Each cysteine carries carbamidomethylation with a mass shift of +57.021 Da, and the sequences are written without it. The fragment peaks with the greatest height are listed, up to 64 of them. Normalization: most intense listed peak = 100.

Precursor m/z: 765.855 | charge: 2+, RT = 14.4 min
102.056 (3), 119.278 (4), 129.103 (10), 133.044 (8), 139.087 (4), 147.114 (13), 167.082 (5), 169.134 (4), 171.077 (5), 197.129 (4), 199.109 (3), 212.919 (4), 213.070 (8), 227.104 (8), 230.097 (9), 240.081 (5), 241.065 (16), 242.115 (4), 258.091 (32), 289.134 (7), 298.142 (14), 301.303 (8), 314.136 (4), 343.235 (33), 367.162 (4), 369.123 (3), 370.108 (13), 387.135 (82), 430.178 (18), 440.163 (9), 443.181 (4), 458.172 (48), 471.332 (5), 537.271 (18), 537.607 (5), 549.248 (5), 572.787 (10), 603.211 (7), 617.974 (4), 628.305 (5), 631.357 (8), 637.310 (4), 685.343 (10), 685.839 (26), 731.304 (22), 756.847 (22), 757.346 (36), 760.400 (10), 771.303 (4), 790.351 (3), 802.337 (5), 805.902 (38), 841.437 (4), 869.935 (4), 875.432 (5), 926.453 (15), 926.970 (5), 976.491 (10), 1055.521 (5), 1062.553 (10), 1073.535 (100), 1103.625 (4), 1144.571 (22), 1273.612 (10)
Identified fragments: 102.06 = imm(E) | 129.10 = y1-18 | 133.04 = a1 | 147.11 = y1 | 169.13 = internal PV-28 | 197.13 = internal PV | 199.11 = internal PT | 227.10 = internal PE | 230.10 = a2 | 240.08 = b2-18 | 258.09 = b2 | 289.13 = internal CK | 298.14 = internal PEA | 314.14 = internal PTD | 343.24 = y3 | 369.12 = b3-18 | 387.14 = b3 | 430.18 = a4 | 440.16 = b4-18 | 443.18 = internal PTDE | 458.17 = b4 | 471.33 = y4 | 537.27 = y9(2+) | 572.79 = y10(2+) | 603.21 = internal PTDEC | 628.31 = y11-18(2+) | 631.36 = y5 | 637.31 = y11(2+) | 685.84 = y12(2+) | 731.30 = internal PTDECK | 756.85 = precursor-18(2+) | 757.35 = precursor-17(2+) | 760.40 = y6 | 771.30 = b7 | 875.43 = y7 | 976.49 = y8 | 1055.52 = y9-18 | 1073.54 = y9 | 1144.57 = y10 | 1273.61 = y11
Proposed peptide: CPEAPTDECKPVK
Match probability: 0.99
Share of listed intensity explained: 78%

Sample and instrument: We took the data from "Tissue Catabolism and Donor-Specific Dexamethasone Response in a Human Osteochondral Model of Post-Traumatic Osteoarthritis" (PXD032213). organism=Homo sapiens. Recorded for this sample: material: explant culture medium; clinical group: normal (Collins grade 0-1); treatment: no treatment; time: pooled medium days 3-21; medium: low-glucose phenol red-free DMEM. Digestion protease: trypsin. The measurements used Q Exactive HF-X as the mass spectrometer and HCD for fragmentation.